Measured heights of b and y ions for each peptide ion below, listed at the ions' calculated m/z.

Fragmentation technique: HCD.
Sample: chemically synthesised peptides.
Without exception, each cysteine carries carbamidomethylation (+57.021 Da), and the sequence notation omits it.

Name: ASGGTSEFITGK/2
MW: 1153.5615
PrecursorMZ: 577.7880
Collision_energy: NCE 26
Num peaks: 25
147.113 5 y1
159.076 55 b2
204.134 31 y2
216.098 6 b3
273.119 12 b4
305.182 62 y3
374.167 10 b5
391.208 1 y7^2+
418.266 17 y4
441.732 5 y8^2+
461.199 1 b6
470.243 3 y9^2+
498.753 9 y10^2+
542.269 30 y11^2+
565.334 27 y5
590.242 3 b7
694.377 22 y6
737.310 4 b8
781.409 68 y7
850.394 6 b9
882.457 28 y8
939.478 29 y9
951.442 2 b10
996.500 100 y10
1083.532 9 y11

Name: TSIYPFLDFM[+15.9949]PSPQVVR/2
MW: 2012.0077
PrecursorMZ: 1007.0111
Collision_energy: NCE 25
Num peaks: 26
175.119 7 y1
189.087 4 b2
274.187 6 y2
302.171 45 b3
373.256 3 y3
465.234 19 b4
562.287 3 b5
598.367 10 y5
652.837 1 y11^2+
685.399 2 y6
709.356 4 b6
774.898 100 y13^2+
782.452 51 y7
822.440 6 b7
856.429 42 y14^2+
912.971 2 y15^2+
929.487 11 y8
937.467 3 b8
1076.556 12 y9
1084.535 2 b9
1191.583 21 y10
1231.570 5 b10
1304.667 7 y11
1451.735 4 y12
1548.788 40 y13
1711.851 3 y14

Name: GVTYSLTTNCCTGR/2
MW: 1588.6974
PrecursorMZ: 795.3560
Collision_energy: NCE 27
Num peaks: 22
157.097 10 b2
175.119 2 y1
232.140 8 y2
258.145 26 b3
333.188 6 y3
421.208 3 b4
485.197 2 y8^2+
493.219 10 y4
508.240 8 b5
541.740 3 y9^2+
621.324 5 b6
653.249 17 y5
666.787 8 y11^2+
717.311 5 y12^2+
722.372 3 b7
767.292 31 y6
868.340 54 y7
969.388 100 y8
1082.472 42 y9
1169.504 62 y10
1332.567 15 y11
1433.615 5 y12

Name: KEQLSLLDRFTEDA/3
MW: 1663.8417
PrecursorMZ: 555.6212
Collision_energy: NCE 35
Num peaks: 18
205.082 100 y2
258.145 18 b2
293.663 5 b5^2+
334.124 4 y3
386.203 24 b3
499.287 31 b4
542.311 31 b9^2+
586.320 41 b5
615.846 14 b10^2+
666.370 21 b11^2+
699.404 61 b6
730.891 47 b12^2+
738.342 11 y6
788.404 78 b13^2+
853.369 44 y7
927.515 4 b8
966.453 26 y8
1079.537 9 y9

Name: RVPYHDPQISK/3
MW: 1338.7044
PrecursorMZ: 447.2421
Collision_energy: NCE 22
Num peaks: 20
147.113 6 y1
177.118 1 b3^2+
234.145 8 y2
256.177 3 b2
286.674 6 y5^2+
327.180 29 b5^2+
347.229 3 y3
384.693 100 b6^2+
412.717 10 y7^2+
433.219 2 b7^2+
497.249 22 b8^2+
516.293 22 b4
542.775 2 y9^2+
553.791 11 b9^2+
572.340 47 y5
597.307 9 b10^2+
653.352 2 b5
687.367 15 y6
768.379 4 b6
824.426 2 y7

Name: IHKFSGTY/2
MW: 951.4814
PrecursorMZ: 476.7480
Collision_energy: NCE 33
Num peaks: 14
182.081 100 y1
251.150 39 b2
283.129 16 y2
335.687 1 b6^2+
340.150 2 y3
379.245 4 b3
386.211 5 b7^2+
420.206 74 y7^2+
526.314 7 b4
574.251 3 y5
613.346 2 b5
670.367 6 b6
702.346 40 y6
839.405 22 y7

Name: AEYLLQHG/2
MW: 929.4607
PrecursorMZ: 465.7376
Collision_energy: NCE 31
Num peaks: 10
201.087 70 b2
213.098 100 y2
284.166 2 y5^2+
341.157 20 y3
364.150 15 b3
365.698 2 y6^2+
454.241 54 y4
567.325 37 y5
730.388 39 y6
859.431 3 y7

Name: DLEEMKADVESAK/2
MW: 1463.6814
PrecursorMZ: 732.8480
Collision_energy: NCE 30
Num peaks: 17
147.113 70 y1
218.150 40 y2
229.118 60 b2
305.182 60 y3
358.161 70 b3
434.225 30 y4
487.203 90 b4
533.293 30 y5
618.792 90 y11^2+
648.320 40 y6
675.334 50 y12^2+
719.357 100 y7
847.452 70 y8
932.403 20 b8
978.492 70 y9
1107.535 20 y10
1236.578 30 y11

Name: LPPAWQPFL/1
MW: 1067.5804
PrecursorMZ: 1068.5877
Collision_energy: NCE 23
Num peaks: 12
211.144 1 b2
279.170 1 y2
376.223 5 y3
379.234 2 b4
504.282 9 y4
565.313 10 b5
690.361 3 y5
693.372 100 b6
790.425 3 b7
858.451 10 y7
937.493 8 b8
955.504 14 y8

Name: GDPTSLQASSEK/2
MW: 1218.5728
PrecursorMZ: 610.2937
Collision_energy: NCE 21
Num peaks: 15
173.056 2 b2
363.187 2 y3
371.156 3 b4
450.219 2 y4
458.188 2 b5
521.257 3 y5
524.269 100 y10^2+
571.272 3 b6
649.315 5 y6
699.331 2 b7
762.399 4 y7
770.368 1 b8
849.431 6 y8
950.479 2 y9
1047.532 3 y10

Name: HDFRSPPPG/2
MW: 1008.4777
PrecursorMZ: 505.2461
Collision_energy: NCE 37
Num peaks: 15
173.092 35 y2
253.093 39 b2
270.145 49 y3
278.635 13 b4^2+
322.151 20 b5^2+
367.198 25 y4
370.677 100 b6^2+
400.162 4 b3
419.204 67 b7^2+
556.263 9 b4
610.331 7 y6
643.295 17 b5
740.347 7 b6
757.399 59 y7
872.426 73 y8

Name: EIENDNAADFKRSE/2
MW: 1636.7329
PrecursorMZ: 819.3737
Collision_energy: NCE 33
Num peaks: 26
148.060 5 y1
235.092 6 y2
243.134 55 b2
372.177 13 b3
391.194 73 y3
426.714 5 y7^2+
462.233 8 y8^2+
486.219 3 b4
519.289 33 y4
576.768 15 y10^2+
601.246 9 b5
633.789 36 y11^2+
666.357 100 y5
698.310 49 y12^2+
702.331 4 b12^2+
715.289 2 b6
745.847 4 b13^2+
754.852 16 y13^2+
781.384 63 y6
786.326 5 b7
852.421 83 y7
923.458 51 y8
1037.501 62 y9
1152.528 34 y10
1266.571 43 y11
1395.614 37 y12